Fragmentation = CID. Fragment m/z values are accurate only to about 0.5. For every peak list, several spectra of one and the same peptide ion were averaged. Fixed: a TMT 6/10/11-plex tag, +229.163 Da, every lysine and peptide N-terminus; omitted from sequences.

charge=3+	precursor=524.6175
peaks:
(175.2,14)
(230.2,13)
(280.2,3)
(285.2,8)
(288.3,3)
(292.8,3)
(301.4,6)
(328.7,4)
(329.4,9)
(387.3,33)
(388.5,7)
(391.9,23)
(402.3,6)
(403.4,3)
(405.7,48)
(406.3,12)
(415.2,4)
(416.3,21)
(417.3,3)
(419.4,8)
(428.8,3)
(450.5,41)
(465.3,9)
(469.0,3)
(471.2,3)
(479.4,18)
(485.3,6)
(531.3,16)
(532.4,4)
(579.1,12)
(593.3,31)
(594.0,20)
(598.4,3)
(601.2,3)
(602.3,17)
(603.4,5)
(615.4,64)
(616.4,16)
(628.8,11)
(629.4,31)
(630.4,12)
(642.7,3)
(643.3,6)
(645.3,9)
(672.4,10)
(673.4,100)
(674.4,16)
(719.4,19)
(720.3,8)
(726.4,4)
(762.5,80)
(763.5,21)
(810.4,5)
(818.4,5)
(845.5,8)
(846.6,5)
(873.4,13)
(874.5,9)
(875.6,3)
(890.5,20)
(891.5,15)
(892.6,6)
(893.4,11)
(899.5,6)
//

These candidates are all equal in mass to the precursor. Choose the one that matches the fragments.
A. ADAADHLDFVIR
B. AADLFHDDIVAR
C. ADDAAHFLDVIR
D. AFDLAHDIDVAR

C = ADDAAHFLDVIR.

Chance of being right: 0.99
Annotated peaks:
175.2  y1
288.3  y2
301.4  b1
387.3  y3
388.5  y3 iso1
405.7  b6++
416.3  b2
417.3  b2 iso1
450.5  y7++
479.4  b7++
485.3  y4-NH3
531.3  b3
532.4  b3 iso1
579.1  y10++
593.3  b9++
598.4  y5-NH3
602.3  b4
603.4  b4 iso1
615.4  y5
616.4  y5 iso1
645.3  a5
673.4  b5
674.4  b5 iso1
762.5  y6
763.5  y6 iso1
810.4  b6
899.5  y7